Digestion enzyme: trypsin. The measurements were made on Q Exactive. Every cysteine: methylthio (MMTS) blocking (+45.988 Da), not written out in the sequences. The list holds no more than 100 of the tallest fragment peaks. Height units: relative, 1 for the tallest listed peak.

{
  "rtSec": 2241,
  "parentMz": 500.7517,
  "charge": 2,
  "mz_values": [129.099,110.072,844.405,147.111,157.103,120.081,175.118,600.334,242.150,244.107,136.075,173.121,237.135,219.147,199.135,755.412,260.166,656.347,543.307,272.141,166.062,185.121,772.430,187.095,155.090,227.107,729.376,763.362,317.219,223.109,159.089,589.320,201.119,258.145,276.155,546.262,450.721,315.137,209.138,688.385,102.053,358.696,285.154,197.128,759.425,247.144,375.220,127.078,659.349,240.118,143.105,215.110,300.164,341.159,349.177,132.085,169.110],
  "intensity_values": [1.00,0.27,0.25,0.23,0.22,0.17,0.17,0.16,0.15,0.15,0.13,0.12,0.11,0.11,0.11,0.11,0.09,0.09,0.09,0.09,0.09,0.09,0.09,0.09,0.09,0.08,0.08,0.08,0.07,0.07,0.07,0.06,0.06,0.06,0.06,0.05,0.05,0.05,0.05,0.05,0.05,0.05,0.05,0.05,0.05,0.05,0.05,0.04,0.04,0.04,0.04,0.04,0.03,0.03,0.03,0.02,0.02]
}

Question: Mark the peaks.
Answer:
* 147.111 = y1+ +K
* 317.219 = y3+ +GL
* 543.307 = y5+ +PE
* 600.334 = y6+ +G
* 729.376 = y7+ +E
* 844.405 = y8+ +D

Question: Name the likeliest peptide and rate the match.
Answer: GVDEGPEGLK
Confidence in the match: 99%

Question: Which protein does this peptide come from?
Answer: Glycerol-3-phosphate dehydrogenase [NAD(+)] (GPD1L2, A0A8V0ZEK2), residues 152 to 161.

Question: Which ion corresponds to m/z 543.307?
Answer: The peak at m/z 543.307 belongs to y5+, i.e. the last 5 residues (PEGLK), charge 1+.